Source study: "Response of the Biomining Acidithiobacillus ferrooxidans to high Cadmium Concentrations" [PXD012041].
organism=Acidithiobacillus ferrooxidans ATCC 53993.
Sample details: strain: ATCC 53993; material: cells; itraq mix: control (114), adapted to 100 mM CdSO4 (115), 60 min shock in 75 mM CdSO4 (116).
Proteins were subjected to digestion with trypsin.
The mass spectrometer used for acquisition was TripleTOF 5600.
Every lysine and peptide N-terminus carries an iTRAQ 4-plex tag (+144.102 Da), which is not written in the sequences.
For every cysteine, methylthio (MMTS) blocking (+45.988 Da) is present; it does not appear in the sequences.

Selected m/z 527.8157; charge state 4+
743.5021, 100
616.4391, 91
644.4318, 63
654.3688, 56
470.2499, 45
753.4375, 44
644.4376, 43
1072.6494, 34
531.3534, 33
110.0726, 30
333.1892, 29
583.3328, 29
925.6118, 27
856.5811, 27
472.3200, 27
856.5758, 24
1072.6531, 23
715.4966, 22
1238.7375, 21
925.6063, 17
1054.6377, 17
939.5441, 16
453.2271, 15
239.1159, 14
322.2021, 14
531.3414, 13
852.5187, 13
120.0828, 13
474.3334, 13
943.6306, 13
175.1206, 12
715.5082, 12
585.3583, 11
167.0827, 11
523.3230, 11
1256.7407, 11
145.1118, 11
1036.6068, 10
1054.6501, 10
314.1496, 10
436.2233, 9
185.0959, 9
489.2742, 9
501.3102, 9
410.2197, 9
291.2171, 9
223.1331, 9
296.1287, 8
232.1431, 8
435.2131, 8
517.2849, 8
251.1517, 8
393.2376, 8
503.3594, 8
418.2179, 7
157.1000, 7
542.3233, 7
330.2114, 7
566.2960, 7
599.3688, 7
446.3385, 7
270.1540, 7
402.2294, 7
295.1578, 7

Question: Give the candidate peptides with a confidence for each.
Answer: GKGIVLSEPSVVAIHTGR, probability 99%

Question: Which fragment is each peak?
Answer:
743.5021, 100 b5
616.4391, 91 a4
644.4318, 63 b4
654.3688, 56 y6
470.2499, 45 y4
753.4375, 44 y7
644.4376, 43 none
1072.6494, 34 none
531.3534, 33 b3
110.0726, 30 imm. H
333.1892, 29 y3
583.3328, 29 y5
925.6118, 27 none
856.5811, 27 b6
472.3200, 27 b7^2
856.5758, 24 none
1072.6531, 23 b8
715.4966, 22 none
1238.7375, 21 b10-18
925.6063, 17 b7-18
1054.6377, 17 none
939.5441, 16 y9
453.2271, 15 y4-17
239.1159, 14 int HT
322.2021, 14 none
531.3414, 13 none
852.5187, 13 y8
120.0828, 13 none
474.3334, 13 b2
943.6306, 13 b7
175.1206, 12 y1
715.5082, 12 a5
585.3583, 11 b9^2
167.0827, 11 none
523.3230, 11 precursor-18^4
1256.7407, 11 b10
145.1118, 11 cleaved tag
1036.6068, 10 y10
1054.6501, 10 b8-18
314.1496, 10 none
436.2233, 9 none
185.0959, 9 none
489.2742, 9 none
501.3102, 9 none
410.2197, 9 none
291.2171, 9 none
223.1331, 9 none
296.1287, 8 none
232.1431, 8 y2
435.2131, 8 none
517.2849, 8 none
251.1517, 8 int IH
393.2376, 8 none
503.3594, 8 a3
418.2179, 7 none
157.1000, 7 none
542.3233, 7 none
330.2114, 7 none
566.2960, 7 y5-17
599.3688, 7 none
446.3385, 7 a2
270.1540, 7 none
402.2294, 7 none
295.1578, 7 none

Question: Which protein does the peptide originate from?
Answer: Cell shape-determining protein MreB (mreB, B7J7M9), residues 30 to 47.